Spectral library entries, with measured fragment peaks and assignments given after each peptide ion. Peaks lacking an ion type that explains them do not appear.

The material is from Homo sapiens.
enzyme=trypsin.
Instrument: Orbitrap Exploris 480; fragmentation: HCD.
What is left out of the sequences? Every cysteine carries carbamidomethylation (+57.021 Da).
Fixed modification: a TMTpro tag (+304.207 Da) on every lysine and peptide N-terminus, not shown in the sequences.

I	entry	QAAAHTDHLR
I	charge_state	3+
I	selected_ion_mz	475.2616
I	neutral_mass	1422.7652
|Ion m/z|Intensity|annotation|
|:-:|:-:|:-:|
|110.071|999|immonium H|
|112.087|39|immonium R-17|
|158.092|42|y1-17|
|175.119|359|y1|
|181.108|30|internal AH-28|
|209.103|42|internal AH|
|223.155|20|internal HL-28|
|239.114|22|internal HT|
|251.150|38|internal HL|
|253.093|31|internal DH|
|271.176|20|y2-17|
|288.203|47|y2|
|305.215|41|whole tag|
|336.130|34|internal HTD-18|
|354.141|76|internal HTD|
|366.177|17|internal DHL|
|380.696|58|y6-18^2|
|389.701|40|y6^2|
|405.278|34|a1|
|408.235|46|y3-17|
|425.262|399|y3|
|433.273|265|b1|
|467.225|17|internal TDHL|
|491.257|26|b7-18^2|
|500.263|20|b7^2|
|504.310|340|b2|
|523.261|22|y4-17|
|540.289|78|y4|
|547.352|51|a3|
|575.347|328|b3|
|618.390|41|a4|
|623.327|31|y5-18|
|624.308|26|y5-17|
|641.336|251|y5|
|646.384|234|b4|
|760.382|27|y6-18|
|761.376|18|y6-17|
|778.395|98|y6|
|831.420|16|y7-18|
|849.433|73|y7|
|920.469|56|y8|
|973.498|18|y9-18|
|991.507|75|y9|
Assignment confidence: 99%

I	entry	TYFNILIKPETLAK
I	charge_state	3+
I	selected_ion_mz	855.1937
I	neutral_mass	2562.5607
|Ion m/z|Intensity|annotation|
|:-:|:-:|:-:|
|120.081|647|immonium F|
|136.076|246|immonium Y|
|305.214|588|whole tag|
|406.262|153|b1|
|451.320|999|y1|
|522.357|702|y2|
|546.393|66|internal IK|
|569.325|130|b2|
|716.391|155|b3|
|736.491|194|y4|
|801.499|131|b8^2|
|830.437|443|b4|
|865.534|68|y5|
|915.526|96|a5|
|943.521|384|b5|
|962.584|624|y6|
|1056.609|297|b6|
|1169.683|110|b7|
Assignment confidence: 98%

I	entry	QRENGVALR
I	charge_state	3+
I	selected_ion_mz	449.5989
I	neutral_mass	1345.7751
|Ion m/z|Intensity|annotation|
|:-:|:-:|:-:|
|112.087|200|immonium R-17|
|158.092|276|y1-17|
|175.119|999|y1|
|271.177|115|y2-17|
|288.203|68|y2|
|305.215|280|whole tag|
|342.214|66|y3-17|
|359.240|203|y3|
|433.273|116|b1|
|445.245|107|b5^2|
|494.779|143|b6^2|
|515.330|160|y5|
|530.297|116|b7^2|
|572.350|51|b2-17|
|612.347|53|y6-17|
|629.373|200|y6|
|740.405|65|y7-18|
|758.416|190|y7|
|897.491|144|y8-17|
Assignment confidence: 99%

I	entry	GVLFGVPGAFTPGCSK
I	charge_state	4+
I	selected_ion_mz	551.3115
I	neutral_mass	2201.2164
|Ion m/z|Intensity|annotation|
|:-:|:-:|:-:|
|120.081|969|immonium F|
|155.081|684|internal PG|
|177.102|20|internal FG-28|
|205.097|33|internal FG|
|226.118|525|internal PGA|
|231.113|24|internal FT-18|
|249.123|22|internal FT|
|269.679|25|y2^2|
|305.214|75|whole tag|
|315.112|52|internal PGC|
|349.694|25|y3^2|
|362.236|141|b1|
|373.187|75|internal PGAF|
|426.732|118|y5^2|
|433.309|132|a2|
|451.319|280|y1|
|461.304|458|b2|
|474.234|72|internal PGAFT|
|538.352|297|y2|
|546.393|60|a3|
|574.388|776|b3|
|693.462|56|a4|
|698.382|76|y3|
|721.456|221|b4|
|755.404|163|y4|
|778.477|999|b5|
|849.551|117|a6|
|852.456|249|y5|
|877.546|187|b6|
|953.503|25|y6|
Assignment confidence: 99%